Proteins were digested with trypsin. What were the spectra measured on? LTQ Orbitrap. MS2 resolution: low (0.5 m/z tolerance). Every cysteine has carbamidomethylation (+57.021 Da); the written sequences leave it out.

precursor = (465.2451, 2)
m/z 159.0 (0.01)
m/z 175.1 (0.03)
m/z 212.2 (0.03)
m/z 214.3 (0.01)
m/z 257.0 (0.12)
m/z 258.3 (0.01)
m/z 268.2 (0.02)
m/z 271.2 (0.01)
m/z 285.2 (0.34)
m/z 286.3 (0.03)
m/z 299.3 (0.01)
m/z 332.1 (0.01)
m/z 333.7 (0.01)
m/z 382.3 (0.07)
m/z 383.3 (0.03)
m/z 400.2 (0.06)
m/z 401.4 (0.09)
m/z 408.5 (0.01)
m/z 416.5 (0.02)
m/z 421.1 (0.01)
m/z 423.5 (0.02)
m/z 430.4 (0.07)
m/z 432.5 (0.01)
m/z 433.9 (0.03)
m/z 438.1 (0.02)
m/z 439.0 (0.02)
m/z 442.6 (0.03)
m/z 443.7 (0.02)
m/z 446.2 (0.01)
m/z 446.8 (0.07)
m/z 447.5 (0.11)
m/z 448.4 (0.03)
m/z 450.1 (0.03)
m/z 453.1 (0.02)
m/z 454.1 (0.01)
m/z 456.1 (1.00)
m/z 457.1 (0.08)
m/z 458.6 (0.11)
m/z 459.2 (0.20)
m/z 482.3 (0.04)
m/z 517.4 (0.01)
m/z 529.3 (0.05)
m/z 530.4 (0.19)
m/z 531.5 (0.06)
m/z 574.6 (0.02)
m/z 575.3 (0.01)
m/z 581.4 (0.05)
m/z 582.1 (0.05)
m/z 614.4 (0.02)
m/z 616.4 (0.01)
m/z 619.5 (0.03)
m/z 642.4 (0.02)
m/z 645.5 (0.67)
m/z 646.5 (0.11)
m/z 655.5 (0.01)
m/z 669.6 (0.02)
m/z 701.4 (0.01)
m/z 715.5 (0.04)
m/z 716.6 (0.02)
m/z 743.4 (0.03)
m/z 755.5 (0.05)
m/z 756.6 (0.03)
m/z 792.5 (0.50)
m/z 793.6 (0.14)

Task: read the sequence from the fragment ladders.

The neutral mass is 928.476 Da for the 2+ precursor at m/z 465.2451.

Take water plus a proton (19.018) as the start and read the y series from the C-terminus:
y1 175.1: +156.1 = R
y3 401.4: +226.3 = possibly E + P, or L/I + L/I
y4 530.4: +129.0 = E
y5 645.5: +115.1 = D
y6 792.5: +147.0 = F
Gap between the last y ion and the whole peptide (MH+): 137.0 = H

b-ion ladder, read starting at the N-terminus, from a single proton (1.007):
b2 285.2: +284.2 = possibly F + H, or H + M(+15.99), or K/Q + R
b3 400.2: +115.0 = D
b4 529.3: +129.1 = E
b5 642.4: +113.1 = L/I
b6 755.5: +113.1 = L/I
The last b ion falls 156.0 short of MH+ minus water, which corresponds to R

The spectrum matches HFDEILR, whose calculated mass is 928.477 Da. Telling L from I takes more than these masses.

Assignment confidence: 99%
Annotation:
mz,ion
175.1,y1
257.0,y4-H2O++ or a2
285.2,b2
382.3,b3-H2O
400.2,b3
401.4,y3
456.1,p-H2O++
529.3,b4
530.4,y4
531.5,y4 iso1
614.4,a5
642.4,b5
645.5,y5
646.5,y5 iso1
755.5,b6
756.6,b6 iso1
792.5,y6
793.6,y6 iso1